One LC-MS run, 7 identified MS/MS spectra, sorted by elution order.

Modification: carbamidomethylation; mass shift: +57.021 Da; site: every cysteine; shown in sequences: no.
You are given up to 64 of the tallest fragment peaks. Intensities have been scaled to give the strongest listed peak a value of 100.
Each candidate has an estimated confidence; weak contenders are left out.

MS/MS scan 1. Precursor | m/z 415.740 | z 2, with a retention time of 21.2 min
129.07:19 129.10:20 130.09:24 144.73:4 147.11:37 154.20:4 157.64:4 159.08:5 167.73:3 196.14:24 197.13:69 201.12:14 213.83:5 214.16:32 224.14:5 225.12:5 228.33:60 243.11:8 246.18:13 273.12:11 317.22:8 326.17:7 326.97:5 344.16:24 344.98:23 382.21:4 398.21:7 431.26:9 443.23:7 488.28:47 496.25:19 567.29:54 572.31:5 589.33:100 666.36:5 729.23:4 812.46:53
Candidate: QITGNAVK, 0.99
Fragment ions: 589.33 -> y6+; 567.29 -> b6-H2O+; 488.28 -> y5+; 147.11 -> y1+; 214.16 -> a2+; 130.09 -> y1-NH3+; 344.16 -> internal TGNA; 129.10 -> y1-H2O+; 496.25 -> b5-H2O+; 246.18 -> y2+; 273.12 -> internal TGN; 431.26 -> y4+; 243.11 -> internal GNA; 317.22 -> y3+; 326.17 -> b3-NH3+; 666.36 -> b7-H2O+; 572.31 -> y6-NH3+; 225.12 -> b2-NH3+; 224.14 -> b2-H2O+; 159.08 -> internal TG; 382.21 -> b4-H2O+

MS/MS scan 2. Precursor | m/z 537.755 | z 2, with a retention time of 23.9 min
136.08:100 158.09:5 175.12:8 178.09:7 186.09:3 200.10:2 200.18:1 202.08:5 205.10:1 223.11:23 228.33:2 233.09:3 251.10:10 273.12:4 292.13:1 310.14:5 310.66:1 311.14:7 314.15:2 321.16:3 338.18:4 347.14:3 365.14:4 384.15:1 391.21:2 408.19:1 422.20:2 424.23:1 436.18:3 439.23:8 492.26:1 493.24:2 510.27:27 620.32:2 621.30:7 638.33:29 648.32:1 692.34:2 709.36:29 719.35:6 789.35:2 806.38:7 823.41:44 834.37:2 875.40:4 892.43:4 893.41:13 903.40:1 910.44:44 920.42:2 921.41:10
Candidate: YSNAQATYR isolated at M+1, 0.99
Fragment ions: 136.08 -> imm Y; 910.44 -> y8+; 823.41 -> y7+; 638.33 -> y5+; 709.36 -> y6+; 510.27 -> y4+; 223.11 -> a2+; 893.41 -> y8-NH3+; 251.10 -> b2+; 439.23 -> y3+; 175.12 -> y1+; 621.30 -> y5-NH3+; 806.38 -> y7-NH3+; 158.09 -> y1-NH3+; 202.08 -> internal SN; 365.14 -> b3+; 273.12 -> internal SNA; 338.18 -> y2+; 892.43 -> y8-H2O+; 436.18 -> b4+; 186.09 -> internal NA; 347.14 -> b3-H2O+; 233.09 -> b2-H2O+; 321.16 -> y2-NH3+; 620.32 -> y5-H2O+; 200.10 -> internal AQ; 493.24 -> y4-NH3+; 692.34 -> y6-NH3+; 314.15 -> internal NAQ; 422.20 -> y3-NH3+; 408.19 -> a4+; 310.66 -> y5-H2O++; 492.26 -> y4-H2O+

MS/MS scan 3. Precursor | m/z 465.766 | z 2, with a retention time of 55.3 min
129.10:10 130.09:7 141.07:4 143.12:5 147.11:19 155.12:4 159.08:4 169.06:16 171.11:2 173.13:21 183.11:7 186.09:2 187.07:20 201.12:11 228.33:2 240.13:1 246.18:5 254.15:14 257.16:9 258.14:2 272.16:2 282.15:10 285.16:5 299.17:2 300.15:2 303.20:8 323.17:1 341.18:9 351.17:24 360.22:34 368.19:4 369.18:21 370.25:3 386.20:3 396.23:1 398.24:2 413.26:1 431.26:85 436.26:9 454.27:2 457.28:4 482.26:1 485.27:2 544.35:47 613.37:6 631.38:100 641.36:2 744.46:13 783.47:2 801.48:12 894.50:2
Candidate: EGLSLAGGVK, 0.99
Fragment ions: 631.38 -> y7+; 431.26 -> y5+; 544.35 -> y6+; 360.22 -> y4+; 369.18 -> b4-H2O+; 173.13 -> internal LS-CO; 187.07 -> b2+; 147.11 -> y1+; 169.06 -> b2-H2O+; 744.46 -> y8+; 801.48 -> y9+; 201.12 -> internal LS; 129.10 -> y1-H2O+; 282.15 -> b3-H2O+; 303.20 -> y3+; 183.11 -> internal LS-H2O; 130.09 -> y1-NH3+; 613.37 -> y7-H2O+; 246.18 -> y2+; 285.16 -> internal AGGV; 143.12 -> internal GL-CO; 159.08 -> a2+; 299.17 -> internal LAGG; 186.09 -> internal AGG; 300.15 -> b3+; 783.47 -> y9-H2O+; 272.16 -> a3+; 171.11 -> internal GL; 482.26 -> b5-H2O+

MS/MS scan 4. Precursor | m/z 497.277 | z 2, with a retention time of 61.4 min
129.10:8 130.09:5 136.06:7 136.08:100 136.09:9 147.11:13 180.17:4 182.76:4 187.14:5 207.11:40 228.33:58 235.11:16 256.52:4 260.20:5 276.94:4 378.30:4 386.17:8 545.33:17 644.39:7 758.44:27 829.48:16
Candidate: YANVGDIIK isolated at M+1, 0.99
Fragment ions: 136.08 -> imm Y; 207.11 -> a2+; 758.44 -> y7+; 545.33 -> y5+; 829.48 -> y8+; 235.11 -> b2+; 147.11 -> y1+; 386.17 -> internal NVGD; 129.10 -> y1-H2O+; 644.39 -> y6+; 130.09 -> y1-NH3+; 260.20 -> y2+

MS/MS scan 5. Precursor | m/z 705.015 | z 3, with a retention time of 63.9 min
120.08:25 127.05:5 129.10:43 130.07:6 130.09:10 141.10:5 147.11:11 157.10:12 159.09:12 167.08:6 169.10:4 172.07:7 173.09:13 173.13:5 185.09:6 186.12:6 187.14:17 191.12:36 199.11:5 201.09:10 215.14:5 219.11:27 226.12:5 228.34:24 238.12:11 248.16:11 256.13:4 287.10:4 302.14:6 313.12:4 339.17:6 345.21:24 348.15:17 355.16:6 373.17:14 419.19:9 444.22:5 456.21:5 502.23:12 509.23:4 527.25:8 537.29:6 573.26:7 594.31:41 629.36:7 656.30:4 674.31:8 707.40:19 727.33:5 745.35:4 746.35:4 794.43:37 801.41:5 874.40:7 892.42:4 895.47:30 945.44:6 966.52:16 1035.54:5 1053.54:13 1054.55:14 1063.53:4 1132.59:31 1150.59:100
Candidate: AFEATATAEAPSATSLGTTSTK, 0.99
Fragment ions: 1150.59 -> y12+; 129.10 -> y1-H2O+; 594.31 -> y6+; 794.43 -> y8+; 191.12 -> a2+; 1132.59 -> y12-H2O+; 895.47 -> y9+; 219.11 -> b2+; 120.08 -> imm F; 707.40 -> y7+; 348.15 -> b3+; 966.52 -> y10+; 373.17 -> internal EATA; 1053.54 -> y11+; 173.09 -> internal AT; 159.09 -> y3-H2O++; 502.23 -> b5-H2O+; 157.10 -> internal PS-CO; 238.12 -> internal APS-H2O; 248.16 -> y2+; 147.11 -> y1+; 130.09 -> y1-NH3+; 201.09 -> internal EA; 419.19 -> b4+; 674.31 -> b7-H2O+; 874.40 -> b9-H2O+; 573.26 -> b6-H2O+; 945.44 -> b10-H2O+; 167.08 -> internal PS-H2O; 537.29 -> y5+; 302.14 -> internal EAT; 185.09 -> internal PS; 1035.54 -> y11-H2O+; 141.10 -> internal AP-CO; 892.42 -> b9+; 169.10 -> internal AP; 256.13 -> internal APS; 745.35 -> b8-H2O+

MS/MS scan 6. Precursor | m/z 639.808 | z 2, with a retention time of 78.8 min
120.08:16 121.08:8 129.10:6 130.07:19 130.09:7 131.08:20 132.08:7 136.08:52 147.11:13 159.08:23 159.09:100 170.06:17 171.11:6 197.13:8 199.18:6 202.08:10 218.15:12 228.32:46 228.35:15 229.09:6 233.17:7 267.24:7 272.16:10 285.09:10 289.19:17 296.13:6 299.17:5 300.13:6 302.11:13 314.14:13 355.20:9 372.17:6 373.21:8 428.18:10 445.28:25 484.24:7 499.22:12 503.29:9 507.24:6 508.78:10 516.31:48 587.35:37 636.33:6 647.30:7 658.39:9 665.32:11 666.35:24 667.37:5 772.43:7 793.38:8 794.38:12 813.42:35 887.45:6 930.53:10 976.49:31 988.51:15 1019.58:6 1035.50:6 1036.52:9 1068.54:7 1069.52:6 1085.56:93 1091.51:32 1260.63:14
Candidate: WDYFYQVTR isolated at M+1, 0.90
Fragment ions: 159.09 -> imm W; 136.08 -> imm Y; 813.42 -> y6+; 1091.51 -> y8+; 976.49 -> y7+; 666.35 -> y5+; 120.08 -> imm F; 302.11 -> b2+; 503.29 -> y4+

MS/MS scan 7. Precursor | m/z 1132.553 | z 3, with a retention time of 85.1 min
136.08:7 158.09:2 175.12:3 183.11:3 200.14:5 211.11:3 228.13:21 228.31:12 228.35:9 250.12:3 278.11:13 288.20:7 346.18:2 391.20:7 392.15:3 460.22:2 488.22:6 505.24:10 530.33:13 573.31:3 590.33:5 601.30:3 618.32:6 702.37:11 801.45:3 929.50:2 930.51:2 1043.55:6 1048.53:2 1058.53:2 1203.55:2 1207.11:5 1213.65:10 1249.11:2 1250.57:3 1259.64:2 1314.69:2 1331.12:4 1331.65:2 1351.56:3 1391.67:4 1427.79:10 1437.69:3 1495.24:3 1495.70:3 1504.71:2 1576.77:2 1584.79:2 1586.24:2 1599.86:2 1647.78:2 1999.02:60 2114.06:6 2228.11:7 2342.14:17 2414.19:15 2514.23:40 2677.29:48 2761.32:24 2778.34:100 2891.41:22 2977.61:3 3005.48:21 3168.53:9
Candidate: LNYNITYTANNN(deam)GRGEGDITGLNQVGDIELR, 0.85
Fragment ions: 2778.34 -> y26+; 1999.02 -> y19+; 2677.29 -> y25+; 2514.23 -> y24+; 2761.32 -> y26-NH3+; 2891.41 -> y27+; 228.13 -> b2+; 3005.48 -> y28+; 2342.14 -> y22+; 278.11 -> internal NY; 530.33 -> y4+; 702.37 -> y6+; 1213.65 -> y11+; 505.24 -> b4+; 1427.79 -> y13+; 3168.53 -> y29+; 136.08 -> imm Y; 391.20 -> b3+; 288.20 -> y2+; 2228.11 -> y21+; 2114.06 -> y20+; 618.32 -> b5+; 1043.55 -> y9+; 488.22 -> b4-NH3+; 1207.11 -> y23++; 590.33 -> a5+; 200.14 -> a2+; 801.45 -> y7+; 175.12 -> y1+; 1437.69 -> y27-NH3++; 250.12 -> internal NY-CO; 601.30 -> b5-NH3+; 211.11 -> b2-NH3+; 1599.86 -> y15+; 1584.79 -> y29++; 1048.53 -> y20-H2O++; 1249.11 -> y24-NH3++; 1314.69 -> y12+; 929.50 -> y8+; 158.09 -> y1-NH3+

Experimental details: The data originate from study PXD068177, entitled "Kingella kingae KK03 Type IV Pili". The sample originates from Kingella kingae PYKK081. Pili sheared from plate-grown bacteria, ultracentrifuged and ammonium sulfate precipitated; PreOmics iST in-solution LysC/trypsin digestion; nano UPLC on Orbitrap Exploris 480, data-dependent acquisition; MaxQuant search. Sample conditions: strain: KK03; genotype: wild type; material: purified type IV pili; medium: chocolate agar. Peptides were generated by digestion with trypsin. Spectra from Orbitrap Exploris 480.